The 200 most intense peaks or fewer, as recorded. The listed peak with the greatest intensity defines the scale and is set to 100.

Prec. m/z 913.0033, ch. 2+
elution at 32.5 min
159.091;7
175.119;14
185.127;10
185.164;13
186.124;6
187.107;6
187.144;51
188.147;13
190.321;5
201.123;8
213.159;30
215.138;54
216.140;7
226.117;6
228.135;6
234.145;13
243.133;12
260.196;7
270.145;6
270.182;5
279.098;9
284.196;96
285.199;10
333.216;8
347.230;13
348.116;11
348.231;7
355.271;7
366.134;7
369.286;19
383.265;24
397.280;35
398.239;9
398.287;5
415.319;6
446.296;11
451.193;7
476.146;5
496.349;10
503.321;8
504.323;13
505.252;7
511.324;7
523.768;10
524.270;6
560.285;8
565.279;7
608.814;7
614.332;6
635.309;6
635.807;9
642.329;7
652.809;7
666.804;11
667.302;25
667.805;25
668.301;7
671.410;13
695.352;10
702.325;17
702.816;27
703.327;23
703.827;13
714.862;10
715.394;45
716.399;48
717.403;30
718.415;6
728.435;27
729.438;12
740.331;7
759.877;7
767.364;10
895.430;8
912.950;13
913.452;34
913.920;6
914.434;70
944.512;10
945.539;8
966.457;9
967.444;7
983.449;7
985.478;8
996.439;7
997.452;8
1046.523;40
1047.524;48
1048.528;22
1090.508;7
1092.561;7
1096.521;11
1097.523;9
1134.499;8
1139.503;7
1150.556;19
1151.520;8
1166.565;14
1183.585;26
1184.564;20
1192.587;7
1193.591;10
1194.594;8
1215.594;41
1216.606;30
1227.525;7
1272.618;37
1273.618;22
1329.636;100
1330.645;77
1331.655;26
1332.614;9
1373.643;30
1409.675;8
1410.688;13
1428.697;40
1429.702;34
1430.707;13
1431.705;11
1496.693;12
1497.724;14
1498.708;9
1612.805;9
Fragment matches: 234.15 y2 | 333.22 y3 | 446.30 y4 | 671.41 y7 | 728.44 y8 | 1215.59 y12 | 1272.62 y13 | 1329.64 y14 | 1428.70 y15 | 714.86 y15++ | 1612.81 y17 | 213.16 b2 | 284.20 b3 | 397.28 b4 | 496.35 b5 | 1410.69 y15-H2O | 185.16 a2 | 369.29 a4 | 226.12 internal PGA | 270.18 internal LVG | 383.27 internal VALV | 285.20 b3 iso1 | 398.29 b4 iso1 | 729.44 y8 iso1 | 1216.61 y12 iso1 | 1273.62 y13 iso1 | 1330.65 y14 iso1 | 1331.66 y14 iso2 | 1429.70 y15 iso1 | 1430.71 y15 iso2 | 1431.71 y15 iso3
Possible peptides: {"IVALVGGPC[Carbamidomethyl]TEGPGAIVSK": 0.90}
Modifications: carbamidomethylation on C9
Elemental formula: C80H137N21O25S
Monoisotopic mass: 1823.9815 Da
Precursor mass error: +5.8 ppm
Residues whose order the peaks leave open: I1-V2, P8-E11, P13-A15, S18-K19

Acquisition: The sample is from Nicotiana benthamiana. Conditions of this sample: material: leaf; treatment: biotin labelling; time: 2 h; extract: streptavidin enrichment of biotinylated proteins. Enzyme used for proteolysis: trypsin. MS instrument: Q Exactive | fragmentation: HCD.